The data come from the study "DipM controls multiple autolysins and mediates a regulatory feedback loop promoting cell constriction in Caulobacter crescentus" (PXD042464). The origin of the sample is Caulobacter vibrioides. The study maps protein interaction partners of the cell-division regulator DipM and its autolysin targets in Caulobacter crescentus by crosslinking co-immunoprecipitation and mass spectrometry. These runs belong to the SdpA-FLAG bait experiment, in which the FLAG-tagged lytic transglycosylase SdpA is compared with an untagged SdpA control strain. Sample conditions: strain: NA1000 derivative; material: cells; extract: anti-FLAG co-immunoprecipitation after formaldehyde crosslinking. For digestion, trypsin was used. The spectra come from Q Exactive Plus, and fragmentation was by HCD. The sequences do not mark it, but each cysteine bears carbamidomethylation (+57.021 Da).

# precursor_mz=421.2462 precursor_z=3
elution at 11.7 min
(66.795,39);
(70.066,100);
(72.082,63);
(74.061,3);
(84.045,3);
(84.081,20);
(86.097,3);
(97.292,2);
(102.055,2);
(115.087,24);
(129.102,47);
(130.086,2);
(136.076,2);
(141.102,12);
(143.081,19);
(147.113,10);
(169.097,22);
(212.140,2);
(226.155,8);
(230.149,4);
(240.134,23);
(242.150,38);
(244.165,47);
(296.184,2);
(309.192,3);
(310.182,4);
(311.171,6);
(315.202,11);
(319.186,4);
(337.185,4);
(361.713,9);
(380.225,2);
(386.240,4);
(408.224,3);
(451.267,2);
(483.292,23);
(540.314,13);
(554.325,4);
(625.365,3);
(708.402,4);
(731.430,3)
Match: AATKPAPAAPAAPK (0.99)
Mods: none
Formula: C57H96N16O16
Calculated monoisotopic mass: 1260.7190 Da
Precursor error: -1.8 ppm
Share of listed intensity explained: 79%
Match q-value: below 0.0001
Protein match: ATP-binding protein Uup (uup, Q45978)
Organism: Caulobacter vibrioides
Observed mass: 1260.717 Da
Fragment ions: 70.066 [P immonium], 74.061 [y1²⁺], 84.081 [K-NH3 immonium], 115.087 [a2], 129.102 [y1-H2O], 130.086 [y1-NH3], 141.102 [int. PA-CO], 143.081 [b2], 147.113 [y1], 169.097 [int. PA], 212.140 [int. TK-H2O], 226.155 [y2-H2O], 230.149 [int. TK], 240.134 [int. APA], 242.150 [y5²⁺], 244.165 [y2], 310.182 [b7-H2O²⁺], 311.171 [int. APAA], 315.202 [y3], 319.186 [b7²⁺], 337.185 [int. PAPA], 361.713 [y8²⁺], 386.240 [y4], 408.224 [int. PAPAA], 451.267 [b5-H2O], 483.292 [y5], 540.314 [b6], 554.325 [y6], 625.365 [y7], 708.402 [b8]